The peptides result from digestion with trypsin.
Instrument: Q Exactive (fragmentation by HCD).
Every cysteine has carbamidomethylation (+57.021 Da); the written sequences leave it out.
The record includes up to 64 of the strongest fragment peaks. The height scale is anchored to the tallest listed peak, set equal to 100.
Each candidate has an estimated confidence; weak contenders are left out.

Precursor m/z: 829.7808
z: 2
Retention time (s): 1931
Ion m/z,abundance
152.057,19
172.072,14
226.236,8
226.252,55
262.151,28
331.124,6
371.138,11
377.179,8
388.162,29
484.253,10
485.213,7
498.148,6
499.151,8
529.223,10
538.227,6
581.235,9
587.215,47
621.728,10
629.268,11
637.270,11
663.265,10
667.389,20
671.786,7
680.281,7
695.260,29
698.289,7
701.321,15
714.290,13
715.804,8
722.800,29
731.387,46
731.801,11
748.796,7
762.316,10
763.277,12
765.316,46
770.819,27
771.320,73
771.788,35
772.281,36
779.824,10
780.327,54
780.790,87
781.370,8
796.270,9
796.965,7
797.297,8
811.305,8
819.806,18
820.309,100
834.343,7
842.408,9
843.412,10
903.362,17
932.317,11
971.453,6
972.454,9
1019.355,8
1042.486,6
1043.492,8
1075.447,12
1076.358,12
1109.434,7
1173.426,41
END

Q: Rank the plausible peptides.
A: GNFS[Phospho]PGSS[Phospho]PSGM[Oxidation]DSR
How sure: 99%
Close rivals: n/a

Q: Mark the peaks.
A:
172.072  b2
262.151  y2
377.179  y3
388.162  b4-H3PO4
485.213  b5-H3PO4
538.227  y11-H3PO4++
581.235  y5
587.215  y11++
621.728  y12-H3PO4++
629.268  b7-H3PO4
695.260  y13-H3PO4++
701.321  y7-CH4SO
765.316  y7
780.790  precursor-H3PO4++
796.270  b8-H3PO4
834.343  y8-H3PO4
932.317  y8
1019.355  y9
1075.447  y11-H3PO4
1173.426  y11

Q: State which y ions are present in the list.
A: y2, y3, y5, y7, y8, y9 and y11.

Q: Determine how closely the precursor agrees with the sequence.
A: The calculated m/z is 829.7813, so the error is -0.6 ppm.